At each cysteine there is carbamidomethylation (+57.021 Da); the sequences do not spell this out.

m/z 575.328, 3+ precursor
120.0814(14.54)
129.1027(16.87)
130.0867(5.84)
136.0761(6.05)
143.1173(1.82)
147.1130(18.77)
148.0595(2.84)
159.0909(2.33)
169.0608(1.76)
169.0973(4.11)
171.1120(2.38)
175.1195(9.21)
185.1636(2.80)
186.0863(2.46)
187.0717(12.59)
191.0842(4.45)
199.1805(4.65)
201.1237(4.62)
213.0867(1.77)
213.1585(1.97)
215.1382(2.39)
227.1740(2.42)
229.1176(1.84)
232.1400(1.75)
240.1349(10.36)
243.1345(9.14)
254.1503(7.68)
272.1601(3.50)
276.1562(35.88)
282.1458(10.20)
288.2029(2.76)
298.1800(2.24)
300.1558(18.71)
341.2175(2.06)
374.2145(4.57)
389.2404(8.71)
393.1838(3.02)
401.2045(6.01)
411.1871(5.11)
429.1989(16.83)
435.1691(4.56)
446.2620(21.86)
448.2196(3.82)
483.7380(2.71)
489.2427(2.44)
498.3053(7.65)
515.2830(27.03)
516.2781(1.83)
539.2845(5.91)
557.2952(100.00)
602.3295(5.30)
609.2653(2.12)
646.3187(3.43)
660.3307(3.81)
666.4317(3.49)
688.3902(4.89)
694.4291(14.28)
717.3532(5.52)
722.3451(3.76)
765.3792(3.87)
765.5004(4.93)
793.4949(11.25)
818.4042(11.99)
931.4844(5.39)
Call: RLEVPVVLTDIDQAR
Confidence: probable
Other candidates: none
PTMs: none
Formula: C75H130N22O24
Share of listed intensity explained: 16%
Bond coverage: 10 of 14
Protein match: Fatty acid oxidation complex subunit alpha (fadJ2, A0ABY3YXY3)
Location: 359-373
Observed mass: 1722.962 Da
Residues whose order the peaks leave open: R1-V4, Q13-A14
Ion assignments:
  175.1195 y1
  298.1800 b5²⁺
  374.2145 y3
  489.2427 y4
  498.3053 b4
  602.3295 y5
  666.4317 a6
  694.4291 b6
  717.3532 y6
  765.5004 a7
  793.4949 b7
  818.4042 y7
  931.4844 y8

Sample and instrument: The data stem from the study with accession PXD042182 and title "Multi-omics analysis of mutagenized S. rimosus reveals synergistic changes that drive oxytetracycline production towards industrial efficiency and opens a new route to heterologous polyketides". Species: Streptomyces rimosus subsp. rimosus. The sample: material: cells. Proteolysis was carried out with trypsin. Acquisition was done on Q Exactive HF. Fragments with a clear isotope pattern were recalculated as singly charged ions.